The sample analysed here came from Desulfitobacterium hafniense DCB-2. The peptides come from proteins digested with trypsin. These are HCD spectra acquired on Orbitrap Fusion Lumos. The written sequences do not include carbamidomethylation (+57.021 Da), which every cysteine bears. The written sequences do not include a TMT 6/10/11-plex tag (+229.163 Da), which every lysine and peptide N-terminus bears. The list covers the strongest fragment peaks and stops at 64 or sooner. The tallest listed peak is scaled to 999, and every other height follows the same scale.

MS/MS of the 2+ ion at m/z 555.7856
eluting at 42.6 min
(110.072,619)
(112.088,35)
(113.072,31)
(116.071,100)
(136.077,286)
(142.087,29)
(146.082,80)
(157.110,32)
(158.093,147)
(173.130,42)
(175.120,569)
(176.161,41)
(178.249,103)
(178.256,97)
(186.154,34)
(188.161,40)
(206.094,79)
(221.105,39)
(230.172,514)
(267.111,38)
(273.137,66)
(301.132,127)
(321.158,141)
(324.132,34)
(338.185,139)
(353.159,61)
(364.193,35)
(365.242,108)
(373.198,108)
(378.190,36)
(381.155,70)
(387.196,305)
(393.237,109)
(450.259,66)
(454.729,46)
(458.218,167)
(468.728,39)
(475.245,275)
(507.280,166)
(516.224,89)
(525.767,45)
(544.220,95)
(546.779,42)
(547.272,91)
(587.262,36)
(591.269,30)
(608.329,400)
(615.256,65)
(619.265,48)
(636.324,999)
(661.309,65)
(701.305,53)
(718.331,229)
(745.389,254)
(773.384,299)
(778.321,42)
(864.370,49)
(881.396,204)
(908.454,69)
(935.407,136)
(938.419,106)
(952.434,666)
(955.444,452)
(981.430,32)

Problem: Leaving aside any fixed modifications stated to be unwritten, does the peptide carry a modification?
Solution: Modifications to report: none.

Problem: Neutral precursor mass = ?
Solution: Result 1109.557 Da; calc: (m/z − 1.00728) × 2.

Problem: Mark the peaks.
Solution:
- 110.072: imm(H)
- 112.088: imm(R-NH3)
- 136.077: imm(Y)
- 157.110: y(1)-H2O
- 158.093: y(1)-NH3
- 175.120: y(1)
- 230.172: whole tag
- 267.111: internal EH
- 273.137: internal HY-CO
- 301.132: internal HY
- 321.158: y(2)-NH3
- 324.132: internal GEH
- 338.185: y(2)
- 365.242: a(1)
- 378.190: b(5)-H2O 2+
- 381.155: internal GGEH
- 387.196: b(5) 2+
- 393.237: b(1)
- 450.259: b(2)
- 458.218: y(3)-NH3
- 468.728: b(6) 2+
- 475.245: y(3)
- 507.280: b(3)
- 546.779: p-H2O 2+
- 547.272: p-NH3 2+
- 587.262: y(4)-NH3
- 608.329: a(4)
- 636.324: b(4)
- 661.309: y(5)
- 701.305: y(6)-NH3
- 718.331: y(6)
- 745.389: a(5)
- 773.384: b(5)

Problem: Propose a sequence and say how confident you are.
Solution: YGGEHYR
Assignment confidence: near certain

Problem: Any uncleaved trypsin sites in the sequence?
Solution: No site was missed.

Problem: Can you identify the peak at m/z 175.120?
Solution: You are looking at y(1) at m/z 175.120, which corresponds to the last residue (R), charge 1+.

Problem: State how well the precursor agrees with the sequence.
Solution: That is an error of +9.9 ppm, since the calculated m/z is 555.7801.